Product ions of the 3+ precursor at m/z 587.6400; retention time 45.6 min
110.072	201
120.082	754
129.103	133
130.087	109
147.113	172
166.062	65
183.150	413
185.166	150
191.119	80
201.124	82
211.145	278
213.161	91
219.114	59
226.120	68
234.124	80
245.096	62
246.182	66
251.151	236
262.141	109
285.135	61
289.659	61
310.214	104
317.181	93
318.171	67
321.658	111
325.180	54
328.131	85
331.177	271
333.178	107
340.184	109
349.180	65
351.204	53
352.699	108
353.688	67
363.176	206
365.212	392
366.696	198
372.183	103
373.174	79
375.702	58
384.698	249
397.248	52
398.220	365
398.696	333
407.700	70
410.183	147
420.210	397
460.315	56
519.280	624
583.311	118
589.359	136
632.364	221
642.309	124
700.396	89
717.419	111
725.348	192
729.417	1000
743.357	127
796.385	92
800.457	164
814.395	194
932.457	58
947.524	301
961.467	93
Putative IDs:
* IHFPM[+15.9949]TAFAPIVSADK	99%
Mods: oxidation on M5 | Error: +0.8 ppm | Intensity explained: 77% | Bond coverage: 13 of 15 | Protein match: Tubulin alpha chain-like 3 (TUBAL3, A6NHL2) | Taxon: Homo sapiens
Peak assignments: 110.072 -> imm H; 120.082 -> imm F; 129.103 -> y(1)-H2O; 130.087 -> y(1)-NH3; 147.113 -> y(1); 183.150 -> PI-CO internal; 185.166 -> IV-CO internal; 191.119 -> AF-CO internal; 211.145 -> PI internal; 213.161 -> IV internal; 219.114 -> AF internal; 245.096 -> PM[+15.9949] internal; 251.151 -> b(2); 262.141 -> y(2); 285.135 -> HF internal; 310.214 -> PIV internal; 321.658 -> b(5)(2+); 333.178 -> y(3); 363.176 -> b(6)-H2O(2+); 365.212 -> y(7)(2+); 372.183 -> b(6)(2+); 373.174 -> VSAD internal; 397.248 -> PIVS internal; 398.220 -> b(3); 398.696 -> b(7)-H2O(2+); 407.700 -> b(7)(2+); 420.210 -> y(4); 519.280 -> y(5); 583.311 -> PIVSAD internal; 632.364 -> y(6); 642.309 -> b(5); 725.348 -> b(6)-H2O; 729.417 -> y(7); 743.357 -> b(6); 796.385 -> b(7)-H2O; 800.457 -> y(8); 814.395 -> b(7); 947.524 -> y(9); 961.467 -> b(8)

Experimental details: Species of origin: Homo sapiens. The proteins were cleaved with trypsin. Precursor fragmentation: HCD.